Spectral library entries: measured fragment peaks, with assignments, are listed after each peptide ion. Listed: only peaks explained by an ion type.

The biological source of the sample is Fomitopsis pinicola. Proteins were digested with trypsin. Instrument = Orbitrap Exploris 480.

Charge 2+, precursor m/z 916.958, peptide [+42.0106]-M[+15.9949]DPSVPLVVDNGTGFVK
190.053:23.3% <b1>
305.081:28.3% <b2>
402.136:16.2% <b3>
471.157:12.4% <b4-H2O>
722.385:16.8% <y7>
837.409:19.0% <y8>
936.470:14.9% <y9>
1035.541:16.6% <y10>
1245.684:100.0% <y12>
Estimated probability: 99%

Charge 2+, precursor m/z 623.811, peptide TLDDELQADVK
129.103:20.4% <y1-H2O>
147.113:16.3% <y1>
187.144:100.0% <a2>
215.140:18.3% <b2>
246.183:11.8% <y2>
673.386:7.6% <y6>
802.423:9.6% <y7>
917.459:10.7% <y8>
1032.475:34.9% <y9>
Estimated probability: 99%